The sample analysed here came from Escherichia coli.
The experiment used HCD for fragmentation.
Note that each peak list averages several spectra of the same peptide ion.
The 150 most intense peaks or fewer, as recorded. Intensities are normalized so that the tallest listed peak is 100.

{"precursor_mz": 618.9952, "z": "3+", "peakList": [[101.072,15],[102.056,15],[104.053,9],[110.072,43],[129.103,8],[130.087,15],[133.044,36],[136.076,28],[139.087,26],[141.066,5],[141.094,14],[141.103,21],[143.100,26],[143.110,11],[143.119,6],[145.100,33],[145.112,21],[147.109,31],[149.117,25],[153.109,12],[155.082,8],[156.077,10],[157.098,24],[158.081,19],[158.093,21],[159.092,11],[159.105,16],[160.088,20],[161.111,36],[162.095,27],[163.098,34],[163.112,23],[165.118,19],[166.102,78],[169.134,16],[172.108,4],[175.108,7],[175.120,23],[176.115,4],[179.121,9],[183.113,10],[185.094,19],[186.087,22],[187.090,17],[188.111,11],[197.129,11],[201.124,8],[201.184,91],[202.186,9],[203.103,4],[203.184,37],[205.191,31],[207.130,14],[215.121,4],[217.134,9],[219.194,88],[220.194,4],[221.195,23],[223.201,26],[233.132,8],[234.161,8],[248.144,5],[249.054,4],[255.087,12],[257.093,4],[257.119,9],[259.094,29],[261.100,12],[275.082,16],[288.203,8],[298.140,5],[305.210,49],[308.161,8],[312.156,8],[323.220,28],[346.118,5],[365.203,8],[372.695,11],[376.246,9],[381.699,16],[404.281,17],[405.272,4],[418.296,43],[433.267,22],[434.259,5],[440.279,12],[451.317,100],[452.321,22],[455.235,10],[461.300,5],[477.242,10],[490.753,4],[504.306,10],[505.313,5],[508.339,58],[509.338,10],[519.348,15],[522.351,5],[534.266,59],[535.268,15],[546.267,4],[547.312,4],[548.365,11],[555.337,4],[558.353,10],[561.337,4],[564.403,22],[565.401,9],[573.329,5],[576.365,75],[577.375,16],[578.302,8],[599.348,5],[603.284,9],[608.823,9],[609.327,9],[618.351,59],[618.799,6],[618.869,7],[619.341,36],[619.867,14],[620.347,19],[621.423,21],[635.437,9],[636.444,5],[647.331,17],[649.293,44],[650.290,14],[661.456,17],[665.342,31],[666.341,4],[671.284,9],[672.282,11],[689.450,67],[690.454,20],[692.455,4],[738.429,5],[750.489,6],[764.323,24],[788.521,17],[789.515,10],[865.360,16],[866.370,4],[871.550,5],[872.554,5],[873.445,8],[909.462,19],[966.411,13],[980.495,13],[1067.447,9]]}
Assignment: [+304.2054]-LTGIVTTTDN[+0.9840]GGSTGR
ID confidence: confident, 99%
Organism: Escherichia coli
Residues whose order the peaks leave open: G12-G15
Peak assignments: 175.120 is y1; 477.242 is y5; 534.266 is y6; 649.293 is y7; 764.323 is y8; 865.360 is y9; 966.411 is y10; 1067.447 is y11; 418.296 is b1; 519.348 is b2; 576.365 is b3; 689.450 is b4; 788.521 is b5; 158.093 is y1-NH3; 558.353 is b3-H2O; 871.550 is b6-H2O; 548.365 is a3; 661.456 is a4; 305.210 is cleaved tag; 535.268 is y6 iso1; 577.375 is b3 iso1; 650.290 is y7 iso1; 690.454 is b4 iso1; 789.515 is b5 iso1; 866.370 is y9 iso1; 872.554 is b6-H2O iso1